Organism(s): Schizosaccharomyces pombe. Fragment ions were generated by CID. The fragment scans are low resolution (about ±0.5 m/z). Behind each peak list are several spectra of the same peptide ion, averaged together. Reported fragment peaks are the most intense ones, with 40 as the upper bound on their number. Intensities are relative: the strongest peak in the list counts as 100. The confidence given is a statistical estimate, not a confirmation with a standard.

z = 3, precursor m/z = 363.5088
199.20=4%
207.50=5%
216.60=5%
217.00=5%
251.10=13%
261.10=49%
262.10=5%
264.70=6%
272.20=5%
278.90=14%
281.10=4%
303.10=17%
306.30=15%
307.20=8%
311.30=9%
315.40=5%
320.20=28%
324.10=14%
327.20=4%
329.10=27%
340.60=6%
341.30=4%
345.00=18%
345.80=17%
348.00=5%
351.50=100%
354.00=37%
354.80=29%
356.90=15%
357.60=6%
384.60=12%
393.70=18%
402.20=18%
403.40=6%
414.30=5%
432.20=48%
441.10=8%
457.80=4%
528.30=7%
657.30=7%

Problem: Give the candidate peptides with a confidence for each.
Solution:
  GHVFSEEQR, 98%

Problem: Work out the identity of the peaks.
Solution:
y2: 303.10
y3: 432.20
y4^2: 281.10
b4: 441.10
b5: 528.30
b5^2: 264.70
b6: 657.30
b6^2: 329.10
b7^2: 393.70
b8^2: 457.80
b6-H2O^2: 320.20
b7-H2O^2: 384.60